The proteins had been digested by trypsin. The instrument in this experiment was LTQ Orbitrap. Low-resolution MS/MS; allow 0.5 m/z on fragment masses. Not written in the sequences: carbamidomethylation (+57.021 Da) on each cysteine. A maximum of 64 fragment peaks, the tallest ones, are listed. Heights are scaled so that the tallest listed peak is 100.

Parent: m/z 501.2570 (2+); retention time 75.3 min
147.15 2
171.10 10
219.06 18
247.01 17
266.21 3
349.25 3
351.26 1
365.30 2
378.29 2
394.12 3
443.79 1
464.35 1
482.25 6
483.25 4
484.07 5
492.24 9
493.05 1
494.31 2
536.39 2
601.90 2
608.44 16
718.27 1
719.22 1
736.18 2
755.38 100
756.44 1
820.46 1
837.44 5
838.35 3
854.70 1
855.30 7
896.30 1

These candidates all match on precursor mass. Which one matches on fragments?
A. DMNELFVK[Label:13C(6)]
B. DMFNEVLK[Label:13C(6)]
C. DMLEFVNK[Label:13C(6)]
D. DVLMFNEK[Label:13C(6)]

B, namely DMFNEVLK[Label:13C(6)]. The b and y ions that match come to 4 for A, 10 for B, 4 for C and 2 for D.

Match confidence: 99%
Annotated peaks: 266.21 y(2), 365.30 y(3), 608.44 y(5), 755.38 y(6), 247.01 b(2), 394.12 b(3), 736.18 b(6), 718.27 b(6)-18, 219.06 a(2), 492.24 prec-18^2, 756.44 y(6) M+1